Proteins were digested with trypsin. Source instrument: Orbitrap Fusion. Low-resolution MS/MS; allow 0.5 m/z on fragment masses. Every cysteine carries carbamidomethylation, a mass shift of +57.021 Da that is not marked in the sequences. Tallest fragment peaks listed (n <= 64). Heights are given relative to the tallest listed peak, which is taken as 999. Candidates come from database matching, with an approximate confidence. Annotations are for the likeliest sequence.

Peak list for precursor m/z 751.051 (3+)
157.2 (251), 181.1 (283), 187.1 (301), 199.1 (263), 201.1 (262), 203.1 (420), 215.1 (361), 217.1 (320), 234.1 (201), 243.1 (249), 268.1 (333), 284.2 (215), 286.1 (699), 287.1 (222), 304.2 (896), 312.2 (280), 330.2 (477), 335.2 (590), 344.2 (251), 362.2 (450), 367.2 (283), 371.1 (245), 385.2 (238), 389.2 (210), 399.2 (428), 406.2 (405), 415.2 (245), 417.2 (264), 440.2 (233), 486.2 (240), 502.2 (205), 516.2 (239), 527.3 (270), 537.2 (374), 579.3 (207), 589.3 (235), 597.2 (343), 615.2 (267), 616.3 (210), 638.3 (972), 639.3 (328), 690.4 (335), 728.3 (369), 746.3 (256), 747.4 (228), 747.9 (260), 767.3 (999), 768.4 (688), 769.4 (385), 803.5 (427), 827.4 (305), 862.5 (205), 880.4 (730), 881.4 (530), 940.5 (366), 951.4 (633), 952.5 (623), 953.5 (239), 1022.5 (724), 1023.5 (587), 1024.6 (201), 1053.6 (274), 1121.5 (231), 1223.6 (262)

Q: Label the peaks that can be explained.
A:
234.1  y2
335.2  y3
406.2  y4
537.2  y5
638.3  y6
767.3  y7
880.4  y8
951.4  y9
1022.5  y10
1121.5  y11
203.1  b2
304.2  b3
417.2  b4
746.3  b7
862.5  y8-H2O
399.2  b4-H2O
486.2  b5-H2O
728.3  b7-H2O
827.4  b8-H2O
389.2  y4-NH3 or a4
615.2  b6-H2O or b12^2
639.3  y6 13C
881.4  y8 13C
1023.5  y10 13C

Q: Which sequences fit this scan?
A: SDTISELVSPTVAALETMATSK, firm, 99%

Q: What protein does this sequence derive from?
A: Biotin carboxyl carrier protein of acetyl-CoA carboxylase (Tery_1314, Q116D5), residues 52 to 73.

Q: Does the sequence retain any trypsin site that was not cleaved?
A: No, none.